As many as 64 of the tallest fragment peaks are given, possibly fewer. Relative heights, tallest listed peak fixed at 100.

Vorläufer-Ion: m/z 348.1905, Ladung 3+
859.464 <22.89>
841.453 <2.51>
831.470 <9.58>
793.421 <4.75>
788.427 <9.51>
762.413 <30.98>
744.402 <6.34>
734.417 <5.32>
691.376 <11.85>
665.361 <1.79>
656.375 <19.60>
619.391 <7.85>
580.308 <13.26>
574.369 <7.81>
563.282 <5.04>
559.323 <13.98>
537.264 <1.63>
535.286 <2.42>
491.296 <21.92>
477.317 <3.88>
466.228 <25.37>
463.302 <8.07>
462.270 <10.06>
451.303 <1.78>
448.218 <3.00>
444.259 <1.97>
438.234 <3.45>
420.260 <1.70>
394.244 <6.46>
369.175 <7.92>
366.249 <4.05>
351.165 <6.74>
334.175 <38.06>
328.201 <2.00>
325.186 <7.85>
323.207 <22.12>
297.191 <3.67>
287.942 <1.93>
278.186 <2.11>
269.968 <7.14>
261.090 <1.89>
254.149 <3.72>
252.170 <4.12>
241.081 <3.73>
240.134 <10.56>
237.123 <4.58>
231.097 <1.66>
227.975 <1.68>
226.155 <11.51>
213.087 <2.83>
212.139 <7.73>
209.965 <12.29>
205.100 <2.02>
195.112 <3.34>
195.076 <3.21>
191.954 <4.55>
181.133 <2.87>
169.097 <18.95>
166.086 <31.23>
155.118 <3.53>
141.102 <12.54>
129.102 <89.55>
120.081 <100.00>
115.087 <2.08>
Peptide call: EEKPPKPAF (confident, 99%)
Calculated mass: 1041.5495 Da
Mass error: +0.2 ppm
Intensity explained: 58%
Protein: Microtubule-associated tumor suppressor 1 (MTUS1, Q9ULD2)
Position in protein: 826-834
Species: Homo sapiens
Order not fixed by the main ion series: E1-K3
Fragment annotation: imm. F (120.081); int PA-28 (141.102); y1 (166.086); int PA (169.097); int PP (195.112); int KP (226.155); a2 (231.097); y2 (237.123); b2-18 (241.081); int KPA (297.191); int KPP (323.207); y3 (334.175); b3-18 (369.175); int PKPA (394.244); int PPKP (420.260); y4-18 (444.259); int KPPK (451.303); y4 (462.270); b4-18 (466.228); int PPKPA (491.296); y5 (559.323); b5-18 (563.282); y6 (656.375); b6-18 (691.376); b7-18 (788.427); b8-18 (859.464)

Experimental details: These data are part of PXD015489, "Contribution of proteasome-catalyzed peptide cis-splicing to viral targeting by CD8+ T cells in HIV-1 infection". The sample is from Homo sapiens. Sample details: strain: C8166; material: T cell line cells; treatment: HIV-1 IIIB infection; extract: HLA class I-bound peptides (W6/32 immunoprecipitation). Keep in mind that nobody digested this sample with a protease before measuring it. MS instrument: Orbitrap Fusion Lumos.